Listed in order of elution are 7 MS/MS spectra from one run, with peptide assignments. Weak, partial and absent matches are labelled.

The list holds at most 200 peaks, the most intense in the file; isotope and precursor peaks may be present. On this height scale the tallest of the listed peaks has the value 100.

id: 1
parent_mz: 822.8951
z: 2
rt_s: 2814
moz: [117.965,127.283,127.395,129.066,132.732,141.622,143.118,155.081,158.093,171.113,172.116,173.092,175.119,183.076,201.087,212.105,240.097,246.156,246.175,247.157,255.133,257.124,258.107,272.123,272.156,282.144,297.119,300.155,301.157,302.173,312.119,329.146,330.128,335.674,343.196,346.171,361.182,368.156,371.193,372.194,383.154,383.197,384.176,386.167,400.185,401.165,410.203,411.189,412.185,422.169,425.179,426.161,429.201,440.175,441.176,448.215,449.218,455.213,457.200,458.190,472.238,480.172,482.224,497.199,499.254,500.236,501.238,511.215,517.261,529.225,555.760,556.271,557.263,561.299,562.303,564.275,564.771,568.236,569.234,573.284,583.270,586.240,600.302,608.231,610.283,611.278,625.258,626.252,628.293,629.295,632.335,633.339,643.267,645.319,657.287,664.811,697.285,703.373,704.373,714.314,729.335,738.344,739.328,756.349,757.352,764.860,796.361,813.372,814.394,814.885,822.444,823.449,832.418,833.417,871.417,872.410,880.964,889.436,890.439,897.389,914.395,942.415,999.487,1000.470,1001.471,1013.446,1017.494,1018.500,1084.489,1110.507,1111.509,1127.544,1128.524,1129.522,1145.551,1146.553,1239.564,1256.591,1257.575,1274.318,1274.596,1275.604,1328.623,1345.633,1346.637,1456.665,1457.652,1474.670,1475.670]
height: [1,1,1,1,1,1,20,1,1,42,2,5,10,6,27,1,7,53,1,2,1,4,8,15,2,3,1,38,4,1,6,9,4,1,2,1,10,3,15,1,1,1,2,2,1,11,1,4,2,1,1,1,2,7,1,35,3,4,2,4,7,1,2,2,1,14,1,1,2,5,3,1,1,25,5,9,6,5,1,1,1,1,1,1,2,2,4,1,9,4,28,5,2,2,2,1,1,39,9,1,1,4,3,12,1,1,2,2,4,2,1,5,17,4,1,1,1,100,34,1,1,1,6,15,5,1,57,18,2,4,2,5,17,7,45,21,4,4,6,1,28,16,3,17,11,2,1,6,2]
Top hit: VAEAEQQGEAALSDAR, probability 99%
Peak identities: 143.118 a2, 158.093 y1-17, 171.113 b2, 172.116 b2 M+1, 173.092 AE-28 internal, 175.119 y1, 183.076 AE-18 internal, 201.087 AE internal, 240.097 EQ-18 internal, 246.156 y2, 247.157 y2 M+1, 257.124 QQ internal, 258.107 EQ internal, 272.123 AEA internal, 282.144 b3-18, 300.155 b3, 301.157 b3 M+1, 312.119 EAE-18 internal, 329.146 AEQ internal, 330.128 EAE internal, 343.196 a4, 361.182 y3, 368.156 EQQ-18 internal, 371.193 b4, 372.194 b4 M+1, 386.167 EQQ internal, 401.165 AEAE internal, 448.215 y4, 449.218 y4 M+1, 457.200 AEQQ internal, 458.190 EAEQ internal, 472.238 a5, 482.224 b5-18, 500.236 b5, 501.238 b5 M+1, 561.299 y5, 562.303 y5 M+1, 564.275 y11-18(2+), 573.284 y11(2+), 600.302 a6, 610.283 b6-18, 628.293 b6, 629.295 b6 M+1, 632.335 y6, 633.339 y6 M+1, 664.811 y13-17(2+), 703.373 y7, 704.373 y7 M+1, 729.335 y14-17(2+), 738.344 b7-18, 739.328 b7-17, 756.349 b7, 757.352 b7 M+1, 813.372 b8, 832.418 y8, 833.417 y8 M+1, 872.410 y9-17, 889.436 y9, 890.439 y9 M+1, 942.415 b9, 999.487 y10-18, 1000.470 y10-17, 1001.471 y10-17 M+1, 1013.446 b10, 1017.494 y10, 1018.500 y10 M+1, 1084.489 b11, 1127.544 y11-18, 1128.524 y11-17, 1129.522 y11-17 M+1, 1145.551 y11, 1146.553 y11 M+1, 1256.591 y12-18, 1257.575 y12-17, 1274.596 y12, 1275.604 y12 M+1, 1345.633 y13, 1346.637 y13 M+1, 1456.665 y14-18, 1474.670 y14, 1475.670 y14 M+1

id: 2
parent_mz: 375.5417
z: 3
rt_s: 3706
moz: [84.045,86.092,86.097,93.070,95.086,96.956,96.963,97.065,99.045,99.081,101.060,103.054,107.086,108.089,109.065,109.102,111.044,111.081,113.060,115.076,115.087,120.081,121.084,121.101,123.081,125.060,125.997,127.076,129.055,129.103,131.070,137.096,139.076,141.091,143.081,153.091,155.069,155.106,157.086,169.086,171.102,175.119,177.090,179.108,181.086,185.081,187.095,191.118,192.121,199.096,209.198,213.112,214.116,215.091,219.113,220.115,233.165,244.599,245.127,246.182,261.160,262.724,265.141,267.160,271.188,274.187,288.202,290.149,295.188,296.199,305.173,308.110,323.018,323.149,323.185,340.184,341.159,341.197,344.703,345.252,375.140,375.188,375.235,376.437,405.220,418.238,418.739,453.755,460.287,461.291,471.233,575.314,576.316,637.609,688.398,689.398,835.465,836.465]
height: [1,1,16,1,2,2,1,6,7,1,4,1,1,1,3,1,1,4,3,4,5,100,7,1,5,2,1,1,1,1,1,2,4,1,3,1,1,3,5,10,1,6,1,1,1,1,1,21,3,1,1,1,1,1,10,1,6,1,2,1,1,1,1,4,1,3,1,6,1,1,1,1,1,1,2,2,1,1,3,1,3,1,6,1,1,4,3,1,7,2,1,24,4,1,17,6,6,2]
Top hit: FAAFIDK[Carboxymethyl]VR, probability 75%
Peak identities: 86.097 immonium L/I, 115.087 AA-28 internal, 120.081 immonium F, 121.084 immonium F M+1, 143.081 AA internal, 175.119 y1, 191.118 a2, 192.121 a2 M+1, 219.113 b2, 220.115 b2 M+1, 233.165 FI-28 internal, 261.160 FI internal, 274.187 y2, 290.149 b3, 344.703 y5(2+), 418.238 y6(2+), 418.739 y6(2+) M+1, 453.755 y7(2+), 460.287 y3, 461.291 y3 M+1, 575.314 y4, 576.316 y4 M+1, 688.398 y5, 689.398 y5 M+1, 835.465 y6, 836.465 y6 M+1

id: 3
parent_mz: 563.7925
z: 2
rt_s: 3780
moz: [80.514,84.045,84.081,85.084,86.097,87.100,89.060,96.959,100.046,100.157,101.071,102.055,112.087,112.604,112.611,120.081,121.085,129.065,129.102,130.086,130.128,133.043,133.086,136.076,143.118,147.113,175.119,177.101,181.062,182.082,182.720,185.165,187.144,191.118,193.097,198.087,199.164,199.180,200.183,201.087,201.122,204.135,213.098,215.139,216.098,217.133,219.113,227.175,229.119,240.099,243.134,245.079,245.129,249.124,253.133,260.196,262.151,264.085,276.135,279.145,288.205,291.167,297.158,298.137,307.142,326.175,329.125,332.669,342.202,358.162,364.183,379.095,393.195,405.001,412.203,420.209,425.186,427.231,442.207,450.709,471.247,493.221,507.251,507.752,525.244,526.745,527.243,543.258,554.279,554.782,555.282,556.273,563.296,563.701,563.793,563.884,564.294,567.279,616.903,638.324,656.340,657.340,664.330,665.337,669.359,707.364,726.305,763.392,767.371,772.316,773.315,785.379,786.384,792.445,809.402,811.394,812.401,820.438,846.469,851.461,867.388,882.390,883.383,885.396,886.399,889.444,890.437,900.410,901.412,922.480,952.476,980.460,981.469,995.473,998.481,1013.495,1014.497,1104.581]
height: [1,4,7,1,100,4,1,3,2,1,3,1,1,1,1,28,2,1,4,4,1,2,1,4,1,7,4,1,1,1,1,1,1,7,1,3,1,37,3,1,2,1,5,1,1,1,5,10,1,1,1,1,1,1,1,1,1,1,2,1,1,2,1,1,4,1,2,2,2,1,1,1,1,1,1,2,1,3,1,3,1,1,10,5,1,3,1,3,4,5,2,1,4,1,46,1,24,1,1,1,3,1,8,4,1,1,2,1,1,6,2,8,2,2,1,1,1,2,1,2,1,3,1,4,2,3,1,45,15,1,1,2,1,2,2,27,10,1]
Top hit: no confident match

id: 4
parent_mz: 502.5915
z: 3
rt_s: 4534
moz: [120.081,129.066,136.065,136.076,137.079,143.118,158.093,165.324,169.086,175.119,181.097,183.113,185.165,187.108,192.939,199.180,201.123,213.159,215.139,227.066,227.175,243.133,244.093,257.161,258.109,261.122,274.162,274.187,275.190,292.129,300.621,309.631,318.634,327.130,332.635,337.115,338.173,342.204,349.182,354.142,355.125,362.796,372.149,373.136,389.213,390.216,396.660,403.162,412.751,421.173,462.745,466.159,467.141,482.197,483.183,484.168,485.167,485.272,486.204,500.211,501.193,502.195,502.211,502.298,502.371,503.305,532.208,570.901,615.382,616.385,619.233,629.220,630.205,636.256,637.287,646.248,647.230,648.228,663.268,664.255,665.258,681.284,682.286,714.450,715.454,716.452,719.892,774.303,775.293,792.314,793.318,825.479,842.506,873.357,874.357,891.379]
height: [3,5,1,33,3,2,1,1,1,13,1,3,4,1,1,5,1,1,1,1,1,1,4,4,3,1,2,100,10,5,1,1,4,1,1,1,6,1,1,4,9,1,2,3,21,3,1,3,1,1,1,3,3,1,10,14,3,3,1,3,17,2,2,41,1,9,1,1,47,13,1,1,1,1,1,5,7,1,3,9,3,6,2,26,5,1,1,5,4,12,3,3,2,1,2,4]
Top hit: QN[Deamidated]QEYQVLLDVR, probability 95%
Peak identities: 136.076 immonium Y, 137.079 immonium Y M+1, 158.093 y1-17, 175.119 y1, 185.165 VL-28 internal, 199.180 LL-28 internal, 213.159 VL internal, 227.066 b2-17, 227.175 LL internal, 244.093 b2, 257.161 y2-17, 258.109 QE internal, 274.187 y2, 275.190 y2 M+1, 292.129 YQ internal, 342.204 LLD internal, 354.142 b3-18, 355.125 b3-17, 372.149 b3, 373.136 N[Deamidated]QE internal, 389.213 y3, 390.216 y3 M+1, 403.162 QEY-18 internal, 412.751 y7-18(2+), 421.173 QEY internal, 483.183 b4-18, 484.168 b4-17, 485.167 b4-17 M+1, 485.272 y4-17, 615.382 y5, 616.385 y5 M+1, 636.256 a5, 646.248 b5-18, 647.230 b5-17, 648.228 b5-17 M+1, 664.255 b5, 665.258 b5 M+1, 714.450 y6, 715.454 y6 M+1, 716.452 y6 M+2, 774.303 b6-18, 775.293 b6-17, 792.314 b6, 793.318 b6 M+1, 825.479 y7-17, 842.506 y7, 874.357 b7-17, 891.379 b7

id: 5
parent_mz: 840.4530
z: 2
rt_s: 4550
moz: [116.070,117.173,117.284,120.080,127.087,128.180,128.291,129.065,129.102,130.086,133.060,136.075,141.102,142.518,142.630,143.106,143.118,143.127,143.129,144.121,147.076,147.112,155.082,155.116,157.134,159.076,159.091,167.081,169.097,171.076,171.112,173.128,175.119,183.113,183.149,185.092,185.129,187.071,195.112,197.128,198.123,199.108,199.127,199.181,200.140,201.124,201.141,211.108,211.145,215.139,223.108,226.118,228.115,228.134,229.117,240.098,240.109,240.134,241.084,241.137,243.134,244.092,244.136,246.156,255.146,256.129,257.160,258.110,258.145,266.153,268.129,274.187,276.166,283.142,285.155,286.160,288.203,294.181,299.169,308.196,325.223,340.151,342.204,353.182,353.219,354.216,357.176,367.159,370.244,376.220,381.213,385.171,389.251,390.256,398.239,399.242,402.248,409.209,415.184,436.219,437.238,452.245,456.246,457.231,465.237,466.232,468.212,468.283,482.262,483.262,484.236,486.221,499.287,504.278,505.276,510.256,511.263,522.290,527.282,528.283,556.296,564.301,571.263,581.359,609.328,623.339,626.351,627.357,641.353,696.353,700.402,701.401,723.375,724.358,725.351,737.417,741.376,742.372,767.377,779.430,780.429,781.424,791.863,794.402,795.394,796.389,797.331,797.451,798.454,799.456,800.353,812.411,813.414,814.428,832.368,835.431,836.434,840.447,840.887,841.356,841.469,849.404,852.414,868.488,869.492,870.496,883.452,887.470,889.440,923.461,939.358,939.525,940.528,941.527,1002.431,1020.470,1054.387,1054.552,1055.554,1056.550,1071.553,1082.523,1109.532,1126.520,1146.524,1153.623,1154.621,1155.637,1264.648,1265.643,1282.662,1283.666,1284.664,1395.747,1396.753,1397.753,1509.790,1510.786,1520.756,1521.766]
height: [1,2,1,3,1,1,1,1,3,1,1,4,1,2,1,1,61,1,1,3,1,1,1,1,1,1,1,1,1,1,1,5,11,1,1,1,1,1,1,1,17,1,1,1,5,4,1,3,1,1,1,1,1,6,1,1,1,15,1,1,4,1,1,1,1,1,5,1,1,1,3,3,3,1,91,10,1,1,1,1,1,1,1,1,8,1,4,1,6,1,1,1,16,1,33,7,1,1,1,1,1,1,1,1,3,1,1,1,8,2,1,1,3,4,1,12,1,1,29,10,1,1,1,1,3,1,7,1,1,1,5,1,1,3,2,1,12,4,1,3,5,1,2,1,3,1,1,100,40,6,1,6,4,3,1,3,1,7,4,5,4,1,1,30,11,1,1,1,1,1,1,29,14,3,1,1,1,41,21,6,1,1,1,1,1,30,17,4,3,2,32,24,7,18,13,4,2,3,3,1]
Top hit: [Carbamidomethyl]-LNIEVDAAPPVDLTR, probability 75%
Peak identities: 141.102 AP-28 internal, 143.118 a1, 144.121 a1 M+1, 159.076 DA-28 internal, 169.097 AP internal, 171.112 b1, 175.119 y1, 187.071 DA internal, 195.112 PP internal, 197.128 PV internal, 200.140 NI-28 internal, 201.124 EV-28 internal, 201.141 NI-28 internal M+1, 211.108 EV-18 internal, 215.139 LT internal, 228.134 NI internal, 229.117 EV internal, 240.134 AAP internal, 241.137 AAP internal M+1, 243.134 IE internal, 244.136 IE internal M+1, 257.160 a2, 258.110 DAA internal, 268.129 b2-17, 276.166 y2, 285.155 b2, 286.160 b2 M+1, 294.181 PPV internal, 342.204 IEV internal, 357.176 NIE internal, 370.244 a3, 381.213 b3-17, 389.251 y3, 390.256 y3 M+1, 398.239 b3, 399.242 b3 M+1, 409.209 PPVD internal, 415.184 EVDA internal, 456.246 NIEV internal, 457.231 IEVD internal, 499.287 a4, 504.278 y4, 510.256 b4-17, 511.263 b4-17 M+1, 522.290 PPVDL internal, 527.282 b4, 528.283 b4 M+1, 609.328 b5-17, 623.339 PPVDLT internal, 626.351 b5, 627.357 b5 M+1, 700.402 y6, 701.401 y6 M+1, 741.376 b6, 780.429 y7-17, 794.402 b7-18, 795.394 b7-17, 797.451 y7, 798.454 y7 M+1, 799.456 y7 M+2, 812.411 b7, 813.414 b7 M+1, 840.447 precursor(2+), 868.488 y8, 869.492 y8 M+1, 870.496 y8 M+2, 883.452 b8, 939.525 y9, 940.528 y9 M+1, 941.527 y9 M+2, 1054.552 y10, 1055.554 y10 M+1, 1056.550 y10 M+2, 1153.623 y11, 1154.621 y11 M+1, 1264.648 y12-18, 1265.643 y12-18 M+1, 1282.662 y12, 1283.666 y12 M+1, 1284.664 y12 M+2, 1395.747 y13, 1396.753 y13 M+1, 1397.753 y13 M+2, 1509.790 y14, 1510.786 y14 M+1

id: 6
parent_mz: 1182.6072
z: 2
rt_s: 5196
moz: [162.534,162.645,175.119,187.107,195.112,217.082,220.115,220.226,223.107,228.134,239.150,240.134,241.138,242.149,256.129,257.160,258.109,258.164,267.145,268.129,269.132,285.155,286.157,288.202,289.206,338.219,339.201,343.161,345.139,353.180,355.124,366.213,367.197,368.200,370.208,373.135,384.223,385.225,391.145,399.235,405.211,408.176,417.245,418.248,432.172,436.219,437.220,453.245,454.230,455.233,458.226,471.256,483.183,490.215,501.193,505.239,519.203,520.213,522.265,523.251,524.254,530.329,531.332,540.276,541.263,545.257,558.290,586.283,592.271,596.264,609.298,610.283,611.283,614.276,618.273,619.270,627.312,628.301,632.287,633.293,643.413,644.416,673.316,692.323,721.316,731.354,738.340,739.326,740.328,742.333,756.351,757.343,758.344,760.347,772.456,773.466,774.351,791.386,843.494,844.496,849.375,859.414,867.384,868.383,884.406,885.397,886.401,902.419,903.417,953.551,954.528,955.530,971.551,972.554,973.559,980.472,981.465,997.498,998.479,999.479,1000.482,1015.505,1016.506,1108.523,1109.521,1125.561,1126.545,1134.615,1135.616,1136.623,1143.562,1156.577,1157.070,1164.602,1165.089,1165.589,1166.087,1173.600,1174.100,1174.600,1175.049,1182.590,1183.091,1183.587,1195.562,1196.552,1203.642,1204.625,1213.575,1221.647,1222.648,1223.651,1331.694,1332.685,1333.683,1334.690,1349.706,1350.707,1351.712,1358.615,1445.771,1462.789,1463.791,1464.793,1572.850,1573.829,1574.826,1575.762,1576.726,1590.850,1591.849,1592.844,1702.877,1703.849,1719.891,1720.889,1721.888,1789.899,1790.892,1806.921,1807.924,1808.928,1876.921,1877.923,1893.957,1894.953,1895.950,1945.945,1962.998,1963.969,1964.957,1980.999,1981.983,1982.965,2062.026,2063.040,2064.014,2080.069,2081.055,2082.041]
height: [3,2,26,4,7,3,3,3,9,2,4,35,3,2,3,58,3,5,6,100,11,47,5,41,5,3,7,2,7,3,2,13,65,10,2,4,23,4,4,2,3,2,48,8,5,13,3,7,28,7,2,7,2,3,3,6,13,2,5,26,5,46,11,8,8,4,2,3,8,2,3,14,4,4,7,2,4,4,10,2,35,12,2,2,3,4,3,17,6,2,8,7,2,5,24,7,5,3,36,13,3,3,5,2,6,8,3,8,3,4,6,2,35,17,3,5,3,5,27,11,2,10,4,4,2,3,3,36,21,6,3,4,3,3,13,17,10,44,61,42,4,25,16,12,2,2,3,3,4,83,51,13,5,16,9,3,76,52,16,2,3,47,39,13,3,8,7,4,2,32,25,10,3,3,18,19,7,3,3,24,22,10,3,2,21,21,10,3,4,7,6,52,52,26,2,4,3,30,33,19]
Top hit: not identified

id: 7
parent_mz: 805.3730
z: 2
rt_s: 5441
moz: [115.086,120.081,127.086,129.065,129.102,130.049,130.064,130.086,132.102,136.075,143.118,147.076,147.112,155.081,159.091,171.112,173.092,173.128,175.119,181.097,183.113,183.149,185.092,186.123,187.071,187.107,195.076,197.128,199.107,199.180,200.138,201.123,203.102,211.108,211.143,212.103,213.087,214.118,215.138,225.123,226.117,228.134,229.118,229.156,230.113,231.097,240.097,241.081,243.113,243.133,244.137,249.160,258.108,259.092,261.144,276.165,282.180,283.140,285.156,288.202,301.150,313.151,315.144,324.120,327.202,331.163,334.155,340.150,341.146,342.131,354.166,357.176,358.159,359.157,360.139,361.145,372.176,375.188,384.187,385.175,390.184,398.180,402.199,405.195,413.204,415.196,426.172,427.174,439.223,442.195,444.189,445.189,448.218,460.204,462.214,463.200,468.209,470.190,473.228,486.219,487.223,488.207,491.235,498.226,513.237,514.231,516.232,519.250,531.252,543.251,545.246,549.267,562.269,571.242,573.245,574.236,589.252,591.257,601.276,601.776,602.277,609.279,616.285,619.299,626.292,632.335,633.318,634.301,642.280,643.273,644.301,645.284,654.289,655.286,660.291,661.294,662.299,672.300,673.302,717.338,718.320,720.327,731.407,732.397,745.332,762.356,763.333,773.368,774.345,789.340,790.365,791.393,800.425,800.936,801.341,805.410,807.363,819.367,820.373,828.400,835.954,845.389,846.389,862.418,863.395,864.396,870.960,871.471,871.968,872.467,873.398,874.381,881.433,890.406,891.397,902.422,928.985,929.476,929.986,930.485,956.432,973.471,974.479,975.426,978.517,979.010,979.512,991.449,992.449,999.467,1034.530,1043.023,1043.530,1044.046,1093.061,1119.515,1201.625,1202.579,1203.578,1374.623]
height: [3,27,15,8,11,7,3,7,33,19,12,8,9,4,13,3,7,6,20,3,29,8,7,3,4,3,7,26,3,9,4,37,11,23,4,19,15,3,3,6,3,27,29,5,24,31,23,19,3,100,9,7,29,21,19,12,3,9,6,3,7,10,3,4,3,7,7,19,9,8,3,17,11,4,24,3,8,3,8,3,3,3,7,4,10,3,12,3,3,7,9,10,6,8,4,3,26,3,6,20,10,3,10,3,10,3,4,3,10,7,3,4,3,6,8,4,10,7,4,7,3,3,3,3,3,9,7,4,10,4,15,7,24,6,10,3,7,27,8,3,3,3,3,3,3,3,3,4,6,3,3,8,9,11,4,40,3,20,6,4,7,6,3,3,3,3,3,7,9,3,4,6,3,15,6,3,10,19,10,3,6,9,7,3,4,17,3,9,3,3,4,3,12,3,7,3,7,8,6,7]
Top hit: EVEQWFATQTEEL, probability 99%
Peak identities: 120.081 immonium F, 132.102 y1, 159.091 immonium W, 201.123 a2, 211.108 b2-18, 229.118 b2, 243.133 y2-18, 244.137 y2-18 M+1, 261.144 y2, 283.140 ATQ-18 internal, 301.150 ATQ internal, 313.151 TQT-18 internal, 331.163 TQT internal, 340.150 b3-18, 341.146 QTE-18 internal, 342.131 TEE-18 internal, 357.176 VEQ internal, 358.159 b3, 359.157 QTE internal, 360.139 TEE internal, 361.145 TEE internal M+1, 372.176 y3-18, 390.184 y3, 402.199 ATQT internal, 405.195 WFA internal, 444.189 EQW internal, 448.218 FATQ internal, 460.204 TQTE internal, 462.214 QWF internal, 468.209 b4-18, 473.228 y4-18, 486.219 b4, 487.223 b4 M+1, 491.235 y4, 591.257 EQWF internal, 619.299 y5, 644.301 a5, 654.289 b5-18, 655.286 b5-18 M+1, 672.300 b5, 673.302 b5 M+1, 773.368 y7-18, 774.345 y7-17, 819.367 b6, 820.373 b6 M+1, 890.406 b7, 991.449 b8, 992.449 b8 M+1, 1119.515 b9

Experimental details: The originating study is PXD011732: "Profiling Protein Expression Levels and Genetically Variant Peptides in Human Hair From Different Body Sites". The sample material stems from Homo sapiens. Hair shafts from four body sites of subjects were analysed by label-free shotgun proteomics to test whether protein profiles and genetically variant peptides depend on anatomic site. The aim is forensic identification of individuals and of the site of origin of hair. Digestion: trypsin. Instrument = Q Exactive; fragmentation = HCD.